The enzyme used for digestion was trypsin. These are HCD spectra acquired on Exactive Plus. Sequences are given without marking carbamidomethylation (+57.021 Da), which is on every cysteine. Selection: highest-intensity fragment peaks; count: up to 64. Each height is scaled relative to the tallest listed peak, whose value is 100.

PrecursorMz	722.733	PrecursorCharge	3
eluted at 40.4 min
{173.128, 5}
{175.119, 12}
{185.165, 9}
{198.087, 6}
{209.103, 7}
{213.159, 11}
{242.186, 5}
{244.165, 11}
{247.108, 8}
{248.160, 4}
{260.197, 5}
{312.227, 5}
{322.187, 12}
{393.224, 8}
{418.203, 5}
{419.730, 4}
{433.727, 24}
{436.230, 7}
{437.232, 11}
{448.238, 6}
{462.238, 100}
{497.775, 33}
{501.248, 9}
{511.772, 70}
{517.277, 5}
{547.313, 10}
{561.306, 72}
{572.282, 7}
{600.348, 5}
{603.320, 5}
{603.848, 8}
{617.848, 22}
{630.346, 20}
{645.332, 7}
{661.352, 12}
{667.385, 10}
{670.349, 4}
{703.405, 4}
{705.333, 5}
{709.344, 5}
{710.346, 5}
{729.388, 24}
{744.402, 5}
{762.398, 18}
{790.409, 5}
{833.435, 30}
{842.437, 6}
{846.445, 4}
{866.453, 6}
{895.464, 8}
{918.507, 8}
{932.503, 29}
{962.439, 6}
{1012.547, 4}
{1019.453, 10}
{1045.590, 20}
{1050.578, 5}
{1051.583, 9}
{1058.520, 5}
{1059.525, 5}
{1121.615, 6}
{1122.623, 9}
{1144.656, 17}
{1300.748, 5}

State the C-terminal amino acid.
Lysine, written K.

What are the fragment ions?
260.197 -> y2; 661.352 -> y6; 762.398 -> y7; 833.435 -> y8; 932.503 -> y9; 1045.590 -> y10; 1144.656 -> y11; 1300.748 -> y13; 600.348 -> b5; 729.388 -> b6; 866.453 -> b7; 433.727 -> b7(2+); 462.238 -> b8(2+); 511.772 -> b9(2+); 1121.615 -> b10; 561.306 -> b10(2+); 617.848 -> b11(2+); 667.385 -> b12(2+); 242.186 -> y2-H2O; 185.165 -> int VI-CO; 213.159 -> int VI; 312.227 -> int VVI; 393.224 -> int HGVV

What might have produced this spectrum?
RTQTLEHGVVIVATGSQEIK (firm, 99%)

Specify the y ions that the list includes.
y2, y6, y7, y8, y9, y10, y11 and y13.